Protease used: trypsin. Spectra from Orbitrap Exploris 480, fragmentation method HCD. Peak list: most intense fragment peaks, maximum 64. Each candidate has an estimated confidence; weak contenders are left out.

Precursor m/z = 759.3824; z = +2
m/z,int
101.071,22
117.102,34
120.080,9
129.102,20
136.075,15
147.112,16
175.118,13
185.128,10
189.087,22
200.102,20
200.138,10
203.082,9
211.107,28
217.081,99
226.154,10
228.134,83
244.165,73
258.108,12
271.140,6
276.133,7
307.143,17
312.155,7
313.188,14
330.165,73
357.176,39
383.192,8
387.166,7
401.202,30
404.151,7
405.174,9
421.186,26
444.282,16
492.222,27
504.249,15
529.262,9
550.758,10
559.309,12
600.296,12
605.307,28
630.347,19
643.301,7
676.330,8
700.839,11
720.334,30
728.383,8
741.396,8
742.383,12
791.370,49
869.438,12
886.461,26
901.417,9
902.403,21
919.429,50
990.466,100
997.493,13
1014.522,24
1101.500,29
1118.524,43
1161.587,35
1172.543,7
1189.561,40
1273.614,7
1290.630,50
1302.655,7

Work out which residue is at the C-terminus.
K, lysine.

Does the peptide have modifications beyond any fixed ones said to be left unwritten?
Nope.

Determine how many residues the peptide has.
Residues: 13.

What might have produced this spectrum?
1. VQEFQQQADSLPK (very high)

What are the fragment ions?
{"147.11": "y1 +K", "244.17": "y2 +P", "444.28": "y4 +SL", "559.31": "y5 +D", "630.35": "y6 +A", "886.46": "y8 +QQ", "1014.52": "y9 +Q", "1161.59": "y10 +F", "1290.63": "y11 +E", "228.13": "b2 +VQ", "357.18": "b3 +E", "504.25": "b4 +F", "129.10": "y1-H2O", "226.15": "y2-H2O", "869.44": "y8-NH3", "997.49": "y9-NH3", "1273.61": "y11-NH3", "700.84": "y12-H2O 2+", "211.11": "b2-NH3", "200.14": "a2", "387.17": "QEF-H2O internal", "405.17": "QEF internal", "101.07": "immonium Q", "120.08": "immonium F"}
Probably co-isolated: SELAQAQADLANC[+57.0215]K [z=2] - b2 217.08, y2 307.14, b3 330.17, b4 401.20, y3 421.19, y4 492.22, b5 529.26, b6 600.30, y5 605.31, y6 720.33, y7 791.37, y8 919.43, y9 990.47, y10 1118.52, y11 1189.56